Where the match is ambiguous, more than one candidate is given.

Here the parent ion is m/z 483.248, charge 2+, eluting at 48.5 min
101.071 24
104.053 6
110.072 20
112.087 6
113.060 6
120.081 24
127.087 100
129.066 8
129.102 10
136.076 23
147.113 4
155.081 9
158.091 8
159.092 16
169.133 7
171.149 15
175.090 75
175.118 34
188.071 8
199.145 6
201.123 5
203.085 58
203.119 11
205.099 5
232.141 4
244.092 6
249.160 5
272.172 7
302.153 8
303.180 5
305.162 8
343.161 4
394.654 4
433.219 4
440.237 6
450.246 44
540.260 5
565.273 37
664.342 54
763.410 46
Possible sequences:
#1 AMVVDQFR, high, 99%
PTMs: none; Chemical formula: C42H68N12O12S; Cleavages seen: 5 of 7; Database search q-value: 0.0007; Precursor neutral mass: 964.481 Da; Order not fixed by the main ion series: A1-M2, Q6-F7
Ion assignments: 101.071 immonium Q; 104.053 immonium M; 112.087 immonium R-NH3; 120.081 immonium F; 158.091 y1-NH3; 171.149 internal VV-CO; 175.090 a2; 175.118 y1; 199.145 internal VV; 203.085 b2; 244.092 internal DQ; 302.153 b3; 305.162 y2-NH3; 343.161 internal VDQ; 433.219 y3-NH3; 450.246 y3; 565.273 y4; 664.342 y5; 763.410 y6

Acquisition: The proteins were cleaved with trypsin. Fragmentation was carried out by HCD, with Q Exactive HF as the instrument.